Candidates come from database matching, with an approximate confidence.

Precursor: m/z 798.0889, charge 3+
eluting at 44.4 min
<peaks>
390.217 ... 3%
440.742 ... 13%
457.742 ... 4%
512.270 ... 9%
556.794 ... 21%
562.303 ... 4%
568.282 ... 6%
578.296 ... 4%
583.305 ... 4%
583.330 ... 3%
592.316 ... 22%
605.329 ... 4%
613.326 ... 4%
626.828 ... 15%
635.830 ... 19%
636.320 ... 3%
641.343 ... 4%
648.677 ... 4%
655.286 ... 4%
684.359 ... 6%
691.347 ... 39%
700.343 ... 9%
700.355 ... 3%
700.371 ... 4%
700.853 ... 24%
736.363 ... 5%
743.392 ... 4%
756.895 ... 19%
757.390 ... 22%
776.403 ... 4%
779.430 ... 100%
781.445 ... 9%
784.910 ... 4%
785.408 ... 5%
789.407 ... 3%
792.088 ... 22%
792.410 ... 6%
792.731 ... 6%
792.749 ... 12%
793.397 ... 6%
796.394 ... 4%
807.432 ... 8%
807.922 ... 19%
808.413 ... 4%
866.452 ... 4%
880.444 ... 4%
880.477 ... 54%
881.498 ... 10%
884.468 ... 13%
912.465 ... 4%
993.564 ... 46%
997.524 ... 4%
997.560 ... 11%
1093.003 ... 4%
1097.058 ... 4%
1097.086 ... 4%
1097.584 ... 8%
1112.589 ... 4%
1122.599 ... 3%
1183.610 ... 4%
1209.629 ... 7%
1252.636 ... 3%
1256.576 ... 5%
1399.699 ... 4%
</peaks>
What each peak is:
512.270: y4
779.430: y7 +PAV
390.217: y7++
880.477: y8 +T
440.742: y8++
993.564: y9 +L
1122.599: y10 +E
1209.629: y11 +S
605.329: y11++
785.408: b7
884.468: b8 +V
997.560: b9 +I
1112.589: b10 +D
556.794: b10++
1183.610: b11 +A
592.316: b11++
635.830: b12++ +S
1399.699: b13 +E
700.355: b13++
756.895: b14++ +L
807.432: b15++ +T
866.452: b8-H2O
583.305: b11-H2O++
1252.636: b12-H2O
626.828: b12-H2O++
691.347: b13-H2O++
792.088: precursor-H2O+++
792.410: precursor-NH3+++
757.390: b14++ M+1
792.749: precursor-NH3+++ M+1
Best hit: TVTEKPEVIDASELTPAVTTYK
Confidence in the match: 0.90
Modified residues: none
Chemical formula: C106H174N24O38
Calculated monoisotopic mass: 2391.2421 Da
Mass error: +1.2 ppm
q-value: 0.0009
Organism: Streptococcus sp.
Precursor neutral mass: 2391.245 Da
Termini: one end was not made by the enzyme
Stretches of unproven order: T1-E7, P16-V18, T19-K22

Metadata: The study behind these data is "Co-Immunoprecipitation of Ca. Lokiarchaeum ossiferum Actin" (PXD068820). Species: Candidatus Lokiarchaeum ossiferum. Recorded for this sample: material: formaldehyde-crosslinked cell lysate; treatment: IgG beads (control); extract: immunoprecipitation, on-bead digest. Digestion of the proteins employed trypsin. For these measurements the instrument was timsTOF HT.